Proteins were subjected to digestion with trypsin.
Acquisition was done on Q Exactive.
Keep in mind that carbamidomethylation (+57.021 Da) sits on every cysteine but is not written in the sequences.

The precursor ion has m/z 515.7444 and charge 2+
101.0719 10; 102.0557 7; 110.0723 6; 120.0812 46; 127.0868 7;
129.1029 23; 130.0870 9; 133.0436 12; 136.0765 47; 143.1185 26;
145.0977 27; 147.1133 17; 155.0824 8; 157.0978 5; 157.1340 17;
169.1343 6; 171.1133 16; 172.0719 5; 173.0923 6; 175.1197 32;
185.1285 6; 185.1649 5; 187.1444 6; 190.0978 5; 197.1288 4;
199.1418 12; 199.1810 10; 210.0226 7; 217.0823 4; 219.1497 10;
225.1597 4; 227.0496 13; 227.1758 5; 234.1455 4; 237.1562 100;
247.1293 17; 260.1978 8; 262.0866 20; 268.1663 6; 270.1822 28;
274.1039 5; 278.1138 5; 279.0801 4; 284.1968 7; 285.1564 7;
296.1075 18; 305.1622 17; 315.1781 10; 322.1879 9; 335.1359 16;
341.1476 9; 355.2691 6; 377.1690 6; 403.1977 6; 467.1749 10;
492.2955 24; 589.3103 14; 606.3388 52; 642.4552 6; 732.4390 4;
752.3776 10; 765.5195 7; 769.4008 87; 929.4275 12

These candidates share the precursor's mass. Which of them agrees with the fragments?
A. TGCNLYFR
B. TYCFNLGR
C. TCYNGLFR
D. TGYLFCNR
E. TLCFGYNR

TCYNGLFR, candidate C. Matching the b and y ions to the spectrum gives 3 for A, 3 for B, 7 for C, 2 for D and 2 for E.

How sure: 99%
Assignments:
769.4008 y(6)
606.3388 y(5)
136.0765 imm Y
120.0812 imm F
175.1197 y(1)
492.2955 y(4)
262.0866 b(2)
305.1622 y(2)-NH3
335.1359 int. YNG
589.3103 y(5)-NH3
133.0436 imm C(cam)
929.4275 y(7)
752.3776 y(6)-NH3
322.1879 y(2)
285.1564 int. NGL